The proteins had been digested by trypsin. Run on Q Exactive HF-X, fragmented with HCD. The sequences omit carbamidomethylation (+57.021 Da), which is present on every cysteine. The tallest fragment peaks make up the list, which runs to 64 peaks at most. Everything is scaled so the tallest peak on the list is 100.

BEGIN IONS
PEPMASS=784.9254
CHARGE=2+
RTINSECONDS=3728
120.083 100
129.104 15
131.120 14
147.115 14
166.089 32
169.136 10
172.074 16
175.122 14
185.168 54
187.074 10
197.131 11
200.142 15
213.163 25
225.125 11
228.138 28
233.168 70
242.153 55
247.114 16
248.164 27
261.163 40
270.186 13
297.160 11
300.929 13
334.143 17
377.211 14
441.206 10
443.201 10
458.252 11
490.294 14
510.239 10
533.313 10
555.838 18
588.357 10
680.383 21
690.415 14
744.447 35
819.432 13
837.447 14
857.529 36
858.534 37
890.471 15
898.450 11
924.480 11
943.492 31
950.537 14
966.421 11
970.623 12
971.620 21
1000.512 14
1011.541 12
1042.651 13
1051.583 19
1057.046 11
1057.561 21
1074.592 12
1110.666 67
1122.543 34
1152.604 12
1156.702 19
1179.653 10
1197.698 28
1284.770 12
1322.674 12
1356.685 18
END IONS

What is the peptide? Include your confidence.
  LFEQTLM(ox)SLLETK 99%

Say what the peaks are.
147.12 y1, 248.16 y2, 377.21 y3, 490.29 y4, 690.42 y6, 837.45 y7, 950.54 y8, 1051.58 y9, 1179.65 y10, 261.16 b2, 129.10 y1-18, 819.43 y7-18, 233.17 a2, 120.08 Imm-F
Looks chimeric with: GNLGANAILGVSIAAAR, charge 2, m/z 784.46; its peaks: 172.07 b2, 175.12 y1, 588.36 y6, 744.45 y8, 857.53 y9, 970.62 y10